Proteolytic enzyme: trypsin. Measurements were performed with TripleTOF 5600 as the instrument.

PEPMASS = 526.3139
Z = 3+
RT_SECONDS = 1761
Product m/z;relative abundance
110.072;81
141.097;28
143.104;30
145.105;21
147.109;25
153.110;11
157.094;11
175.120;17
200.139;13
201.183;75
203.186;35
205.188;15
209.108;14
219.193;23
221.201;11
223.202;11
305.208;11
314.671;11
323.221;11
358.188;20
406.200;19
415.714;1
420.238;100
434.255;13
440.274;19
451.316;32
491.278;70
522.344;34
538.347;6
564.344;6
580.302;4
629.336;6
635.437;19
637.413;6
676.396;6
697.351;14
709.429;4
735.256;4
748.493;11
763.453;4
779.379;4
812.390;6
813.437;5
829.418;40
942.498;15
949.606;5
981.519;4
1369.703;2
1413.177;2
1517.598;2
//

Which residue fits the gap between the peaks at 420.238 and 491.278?
gap=71.040; residue=alanine (A); residue mass=71.037

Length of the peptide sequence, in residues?
9 residues in total.

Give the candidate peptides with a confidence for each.
(+304.21)-DAHSNLLAK(+304.21)
Reliability: high, 99%

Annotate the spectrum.
ion	m/z
immonium H	110.07
b3^2	314.67
b4^2	358.19
b5-H2O^2	406.20
b1	420.24
y1	451.32
b2	491.28
y3	635.44
b4-H2O	697.35
b5-NH3	812.39
b5	829.42
b6	942.50
y6	949.61

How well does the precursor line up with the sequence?
The calculated m/z comes out at 526.3137, for an error of +0.3 ppm.

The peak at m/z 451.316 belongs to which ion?
At m/z 451.316: y1, corresponding to the last residue (K), charge 1+.

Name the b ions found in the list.
b1, b2, b3, b4, b5 and b6.

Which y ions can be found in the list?
y1, y3 and y6.